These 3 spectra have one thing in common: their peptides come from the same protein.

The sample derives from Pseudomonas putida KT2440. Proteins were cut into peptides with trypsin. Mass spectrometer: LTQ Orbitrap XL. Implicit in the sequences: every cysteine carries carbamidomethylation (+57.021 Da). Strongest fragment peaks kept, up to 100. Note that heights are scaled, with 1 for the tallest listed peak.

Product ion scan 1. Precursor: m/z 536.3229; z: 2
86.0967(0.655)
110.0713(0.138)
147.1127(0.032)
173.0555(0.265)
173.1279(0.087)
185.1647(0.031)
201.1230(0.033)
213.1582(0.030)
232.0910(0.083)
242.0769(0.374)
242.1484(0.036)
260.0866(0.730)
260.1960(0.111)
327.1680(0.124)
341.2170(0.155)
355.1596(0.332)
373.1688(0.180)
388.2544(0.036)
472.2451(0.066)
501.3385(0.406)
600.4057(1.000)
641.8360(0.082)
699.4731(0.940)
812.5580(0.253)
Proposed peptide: DGSLVVLQLK
Reliability: near certain, 99%
Peak labels:
- 600.4057: y5
- 699.4731: y6
- 260.0866: b3
- 86.0967: immonium L/I
- 501.3385: y4
- 242.0769: b3-H2O
- 355.1596: b4-H2O
- 173.0555: b2
- 812.5580: y7
- 373.1688: b4
- 341.2170: int VLQ
- 260.1960: y2
- 173.1279: int SL-CO
- 232.0910: a3
- 242.1484: int LQ
- 388.2544: y3
- 201.1230: int SL
- 147.1127: y1
- 185.1647: int LV-CO
- 213.1582: int LV

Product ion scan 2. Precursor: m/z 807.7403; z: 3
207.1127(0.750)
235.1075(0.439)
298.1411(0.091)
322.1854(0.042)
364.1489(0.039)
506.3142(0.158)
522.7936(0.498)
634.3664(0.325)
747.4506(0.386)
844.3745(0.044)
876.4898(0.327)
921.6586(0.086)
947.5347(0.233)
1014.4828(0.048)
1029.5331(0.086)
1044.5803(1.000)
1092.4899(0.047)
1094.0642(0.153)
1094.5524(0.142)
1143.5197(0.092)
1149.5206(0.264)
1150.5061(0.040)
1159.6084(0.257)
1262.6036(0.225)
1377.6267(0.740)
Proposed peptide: AYEAVTRGEDGIDPAELQALFR
Reliability: near certain, 99%
Peak labels:
- 1044.5803: y9
- 207.1127: a2
- 1377.6267: b13
- 522.7936: y9++
- 235.1075: b2
- 747.4506: y6
- 876.4898: y7
- 634.3664: y5
- 1149.5206: b11
- 1159.6084: y10
- 947.5347: y8
- 1262.6036: b12
- 506.3142: y4
- 1094.0642: y20++
- 298.1411: int PAE
- 1029.5331: y19++
- 1092.4899: b10
- 322.1854: y2
- 364.1489: b3

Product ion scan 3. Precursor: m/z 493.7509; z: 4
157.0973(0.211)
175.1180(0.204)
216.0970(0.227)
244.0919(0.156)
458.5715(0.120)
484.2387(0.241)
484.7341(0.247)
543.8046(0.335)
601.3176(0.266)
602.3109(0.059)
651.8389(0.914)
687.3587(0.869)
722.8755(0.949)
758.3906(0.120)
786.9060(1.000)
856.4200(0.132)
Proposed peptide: GVNEGAAATDEEKQQIRR
Reliability: near certain, 99%
Peak labels:
- 786.9060: y14++
- 722.8755: y12++
- 651.8389: y10++
- 687.3587: y11++
- 543.8046: y8++
- 601.3176: y9++
- 216.0970: int NE-CO
- 157.0973: b2
- 175.1180: y1
- 244.0919: int NE
- 758.3906: y13++
- 458.5715: y11+++

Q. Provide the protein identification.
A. Periplasmic chaperone PpiD (PP_2304, Q88KI6).

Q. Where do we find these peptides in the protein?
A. AYEAVTRGEDGIDPAELQALFR (529-550), DGSLVVLQLK (569-578), GVNEGAAATDEEKQQIRR (579-596).

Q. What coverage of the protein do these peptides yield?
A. The coverage comes to 50 of 623 residues, or 8%.